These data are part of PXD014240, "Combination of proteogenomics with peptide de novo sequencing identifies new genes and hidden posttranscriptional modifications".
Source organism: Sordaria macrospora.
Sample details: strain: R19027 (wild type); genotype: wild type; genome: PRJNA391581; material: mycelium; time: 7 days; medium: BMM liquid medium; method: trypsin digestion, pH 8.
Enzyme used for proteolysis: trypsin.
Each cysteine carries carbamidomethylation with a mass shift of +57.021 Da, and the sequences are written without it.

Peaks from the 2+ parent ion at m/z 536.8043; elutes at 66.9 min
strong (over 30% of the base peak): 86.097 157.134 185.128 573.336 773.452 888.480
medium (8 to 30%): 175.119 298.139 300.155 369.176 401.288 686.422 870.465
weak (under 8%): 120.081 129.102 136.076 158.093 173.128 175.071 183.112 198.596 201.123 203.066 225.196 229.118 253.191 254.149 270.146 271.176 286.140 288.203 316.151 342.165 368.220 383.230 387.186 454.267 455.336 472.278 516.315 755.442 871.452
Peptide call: ALDSLGDLLR - confident, 99%
Modifications: none | Chemical formula: C46H81N13O16 | Calculated monoisotopic mass: 1071.5924 Da | Error: +1.5 ppm | Backbone bonds with an ion: 8 of 9 | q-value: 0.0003 | Source protein: Calmodulin (SMACR_04743, A0A8S9A6H6) | Residues: 22-31 | Neutral mass: 1071.594 Da | Order not fixed by the main ion series: A1-L2
Fragment assignments: imm(L/I) 86.097, a2 157.134, y1-NH3 158.093, int. SL-CO 173.128, int. DS-CO 175.071, y1 175.119, int. SL-H2O 183.112, b2 185.128, int. SL 201.123, int. DS 203.066, int. LD 229.118, y2-NH3 271.176, int. LGD 286.140, y2 288.203, int. LDS-H2O 298.139, b3 300.155, int. LDS 316.151, b4-H2O 369.176, b4 387.186, y3 401.288, y4 516.315, y5 573.336, y6 686.422, y7-H2O 755.442, y7 773.452, y8-H2O 870.465, y8-NH3 871.452, y8 888.480